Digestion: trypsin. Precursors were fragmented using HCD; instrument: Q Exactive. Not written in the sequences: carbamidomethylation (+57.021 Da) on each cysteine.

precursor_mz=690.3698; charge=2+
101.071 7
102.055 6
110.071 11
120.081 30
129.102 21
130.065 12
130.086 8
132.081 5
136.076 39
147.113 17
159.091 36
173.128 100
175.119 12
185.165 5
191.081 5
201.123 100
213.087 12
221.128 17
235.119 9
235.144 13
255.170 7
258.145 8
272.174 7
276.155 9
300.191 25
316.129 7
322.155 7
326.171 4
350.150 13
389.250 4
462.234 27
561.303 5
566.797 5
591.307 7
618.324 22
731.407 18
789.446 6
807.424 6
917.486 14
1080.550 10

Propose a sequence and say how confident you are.
1) SLVYWIGVWEK (confidence 0.99)

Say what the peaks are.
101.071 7 unknown
102.055 6 immonium E
110.071 11 unknown
120.081 30 unknown
129.102 21 y(1)-H2O
130.065 12 unknown
130.086 8 y(1)-NH3
132.081 5 unknown
136.076 39 immonium Y
147.113 17 y(1)
159.091 36 immonium W
173.128 100 a(2)
175.119 12 unknown
185.165 5 unknown
191.081 5 unknown
201.123 100 b(2)
213.087 12 unknown
221.128 17 unknown
235.119 9 unknown
235.144 13 unknown
255.170 7 unknown
258.145 8 y(2)-H2O
272.174 7 unknown
276.155 9 y(2)
300.191 25 b(3)
316.129 7 internal-WE
322.155 7 internal-YW-CO
326.171 4 unknown
350.150 13 internal-YW
389.250 4 unknown
462.234 27 y(3)
561.303 5 y(4)
566.797 5 unknown
591.307 7 unknown
618.324 22 y(5)
731.407 18 y(6)
789.446 6 unknown
807.424 6 unknown
917.486 14 y(7)
1080.550 10 y(8)

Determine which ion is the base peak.
The peak at m/z 201.123 is assigned to b(2), which represents the first 2 residues (SL), charge 1+.

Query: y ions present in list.
y1, y2, y3, y4, y5, y6, y7 and y8.